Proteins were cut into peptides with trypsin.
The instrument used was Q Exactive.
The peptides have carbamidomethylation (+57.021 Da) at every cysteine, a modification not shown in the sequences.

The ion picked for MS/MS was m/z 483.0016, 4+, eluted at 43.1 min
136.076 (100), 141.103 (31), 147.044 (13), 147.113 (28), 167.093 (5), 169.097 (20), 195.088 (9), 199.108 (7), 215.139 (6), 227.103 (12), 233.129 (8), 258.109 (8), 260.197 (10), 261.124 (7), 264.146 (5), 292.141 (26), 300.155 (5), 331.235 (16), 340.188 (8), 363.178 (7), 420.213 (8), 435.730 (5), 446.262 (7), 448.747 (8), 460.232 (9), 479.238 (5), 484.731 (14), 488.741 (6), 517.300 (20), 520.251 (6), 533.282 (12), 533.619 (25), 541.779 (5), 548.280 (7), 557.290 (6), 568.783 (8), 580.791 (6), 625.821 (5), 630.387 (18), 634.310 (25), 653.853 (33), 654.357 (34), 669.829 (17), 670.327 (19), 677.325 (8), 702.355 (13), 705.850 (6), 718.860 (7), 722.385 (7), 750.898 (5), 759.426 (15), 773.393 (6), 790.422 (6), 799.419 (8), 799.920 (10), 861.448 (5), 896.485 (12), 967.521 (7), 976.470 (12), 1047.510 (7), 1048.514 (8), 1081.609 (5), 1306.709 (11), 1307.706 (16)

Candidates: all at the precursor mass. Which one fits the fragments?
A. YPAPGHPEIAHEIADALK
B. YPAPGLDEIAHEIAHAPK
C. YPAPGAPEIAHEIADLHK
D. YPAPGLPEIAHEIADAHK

The answer is YPAPGHPEIAHEIADALK, option A.

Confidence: near certain, 99%
Fragment matches:
Y immonium 136.076
internal PA-CO 141.103
y1 147.113
internal GH-CO 167.093
internal PA 169.097
internal GH 195.088
internal PE-CO 199.108
internal PE 227.103
a2 233.129
internal ADA 258.109
y2 260.197
b2 261.124
internal PGH 292.141
internal IAD 300.155
y3 331.235
internal PEI 340.188
internal APGH 363.178
y4 446.262
y8++ 448.747
internal PAPGH 460.232
y5 517.300
y15+++ 533.282
internal PEIAH 548.280
y6 630.387
y12++ 653.853
y12++ isotope 654.357
internal PEIAHE 677.325
y13++ 722.385
y14++ 750.898
y7 759.426
y15-H2O++ 790.422
y15++ 799.419
y15++ isotope 799.920
y8 896.485
y9 967.521
y12 1306.709
y12 isotope 1307.706